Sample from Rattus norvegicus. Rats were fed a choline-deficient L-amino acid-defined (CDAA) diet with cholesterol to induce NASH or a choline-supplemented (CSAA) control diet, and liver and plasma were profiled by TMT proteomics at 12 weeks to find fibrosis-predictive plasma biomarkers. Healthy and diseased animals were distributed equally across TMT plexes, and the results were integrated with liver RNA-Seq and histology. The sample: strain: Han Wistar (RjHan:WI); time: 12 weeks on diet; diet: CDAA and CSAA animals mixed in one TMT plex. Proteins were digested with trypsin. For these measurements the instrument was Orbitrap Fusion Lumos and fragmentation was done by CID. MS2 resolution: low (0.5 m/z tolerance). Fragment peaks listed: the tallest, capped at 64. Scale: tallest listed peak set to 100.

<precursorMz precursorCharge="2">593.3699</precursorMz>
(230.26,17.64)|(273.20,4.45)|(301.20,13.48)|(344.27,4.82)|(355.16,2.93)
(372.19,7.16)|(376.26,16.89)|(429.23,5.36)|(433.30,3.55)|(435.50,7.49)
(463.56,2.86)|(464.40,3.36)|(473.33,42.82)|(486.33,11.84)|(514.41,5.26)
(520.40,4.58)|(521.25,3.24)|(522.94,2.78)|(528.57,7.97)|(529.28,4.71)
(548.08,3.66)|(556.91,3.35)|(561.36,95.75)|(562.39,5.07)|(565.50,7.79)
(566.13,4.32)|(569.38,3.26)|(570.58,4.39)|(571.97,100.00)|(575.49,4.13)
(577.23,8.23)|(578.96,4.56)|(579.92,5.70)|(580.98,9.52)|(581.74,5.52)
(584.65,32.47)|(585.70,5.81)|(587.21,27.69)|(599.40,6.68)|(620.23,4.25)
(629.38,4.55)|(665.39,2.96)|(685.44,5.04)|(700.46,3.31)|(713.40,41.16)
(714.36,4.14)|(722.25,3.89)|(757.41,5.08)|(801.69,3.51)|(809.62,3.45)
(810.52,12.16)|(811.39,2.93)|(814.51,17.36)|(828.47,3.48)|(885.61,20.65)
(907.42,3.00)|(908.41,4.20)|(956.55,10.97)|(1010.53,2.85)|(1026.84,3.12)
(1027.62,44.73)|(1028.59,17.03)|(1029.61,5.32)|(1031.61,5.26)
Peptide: [TMT6plex]-AAGGLNPK[TMT6plex] (0.99)
PTMs: a TMT 6/10/11-plex tag on the N-terminus and a TMT 6/10/11-plex tag on K8; Matched intensity: 39%; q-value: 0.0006; Source protein: Purine nucleoside phosphorylase (Pnp, P85973); Location: 116-123; Species: Rattus norvegicus; Precursor neutral mass: 1184.725 Da; Order not shown by the fragments: none
Assigned peaks:
(230.26,17.64) none|(273.20,4.45) a1|(301.20,13.48) b1|(344.27,4.82) a2|(355.16,2.93) none
(372.19,7.16) b2|(376.26,16.89) y1|(429.23,5.36) b3|(433.30,3.55) none|(435.50,7.49) none
(463.56,2.86) none|(464.40,3.36) none|(473.33,42.82) y2|(486.33,11.84) b4|(514.41,5.26) none
(520.40,4.58) none|(521.25,3.24) none|(522.94,2.78) none|(528.57,7.97) none|(529.28,4.71) none
(548.08,3.66) none|(556.91,3.35) none|(561.36,95.75) none|(562.39,5.07) none|(565.50,7.79) none
(566.13,4.32) none|(569.38,3.26) y3-H2O|(570.58,4.39) none|(571.97,100.00) none|(575.49,4.13) none
(577.23,8.23) none|(578.96,4.56) none|(579.92,5.70) none|(580.98,9.52) none|(581.74,5.52) none
(584.65,32.47) p-H2O++|(585.70,5.81) none|(587.21,27.69) y3|(599.40,6.68) b5|(620.23,4.25) none
(629.38,4.55) none|(665.39,2.96) none|(685.44,5.04) a6|(700.46,3.31) y4|(713.40,41.16) b6
(714.36,4.14) b6 isotope|(722.25,3.89) none|(757.41,5.08) y5|(801.69,3.51) none|(809.62,3.45) none
(810.52,12.16) b7|(811.39,2.93) b7 isotope|(814.51,17.36) y6|(828.47,3.48) none|(885.61,20.65) y7
(907.42,3.00) none|(908.41,4.20) none|(956.55,10.97) none|(1010.53,2.85) none|(1026.84,3.12) none
(1027.62,44.73) none|(1028.59,17.03) none|(1029.61,5.32) none|(1031.61,5.26) none